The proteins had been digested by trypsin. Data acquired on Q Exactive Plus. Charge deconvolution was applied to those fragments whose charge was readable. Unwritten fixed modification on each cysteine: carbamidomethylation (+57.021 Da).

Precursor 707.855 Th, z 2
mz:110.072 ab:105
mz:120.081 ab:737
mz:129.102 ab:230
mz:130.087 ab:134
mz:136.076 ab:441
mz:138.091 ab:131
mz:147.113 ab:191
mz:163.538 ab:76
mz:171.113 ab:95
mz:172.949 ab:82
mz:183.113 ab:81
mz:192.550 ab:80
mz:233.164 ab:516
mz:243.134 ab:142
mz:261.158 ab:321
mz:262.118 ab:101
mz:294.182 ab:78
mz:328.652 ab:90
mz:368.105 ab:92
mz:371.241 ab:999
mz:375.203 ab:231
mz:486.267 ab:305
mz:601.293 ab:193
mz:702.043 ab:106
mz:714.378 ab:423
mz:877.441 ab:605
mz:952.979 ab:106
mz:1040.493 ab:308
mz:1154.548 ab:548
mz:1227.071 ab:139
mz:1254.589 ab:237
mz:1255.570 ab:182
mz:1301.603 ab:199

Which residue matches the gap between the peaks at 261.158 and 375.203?
The peaks are 114.045 apart, matching asparagine (N) with residue mass 114.043.

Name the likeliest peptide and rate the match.
IFNYYLDDPVR [confident]

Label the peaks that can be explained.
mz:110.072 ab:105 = n/a
mz:120.081 ab:737 = imm(F)
mz:129.102 ab:230 = n/a
mz:130.087 ab:134 = n/a
mz:136.076 ab:441 = imm(Y)
mz:138.091 ab:131 = n/a
mz:147.113 ab:191 = n/a
mz:163.538 ab:76 = n/a
mz:171.113 ab:95 = n/a
mz:172.949 ab:82 = n/a
mz:183.113 ab:81 = n/a
mz:192.550 ab:80 = n/a
mz:233.164 ab:516 = a2
mz:243.134 ab:142 = n/a
mz:261.158 ab:321 = b2
mz:262.118 ab:101 = internal-FN
mz:294.182 ab:78 = n/a
mz:328.652 ab:90 = n/a
mz:368.105 ab:92 = n/a
mz:371.241 ab:999 = y3
mz:375.203 ab:231 = b3
mz:486.267 ab:305 = y4
mz:601.293 ab:193 = y5
mz:702.043 ab:106 = n/a
mz:714.378 ab:423 = y6
mz:877.441 ab:605 = y7
mz:952.979 ab:106 = n/a
mz:1040.493 ab:308 = n/a
mz:1154.548 ab:548 = y9
mz:1227.071 ab:139 = n/a
mz:1254.589 ab:237 = n/a
mz:1255.570 ab:182 = n/a
mz:1301.603 ab:199 = n/a

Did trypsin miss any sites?
There are none.

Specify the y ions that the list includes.
y3, y4, y5, y6, y7 and y9.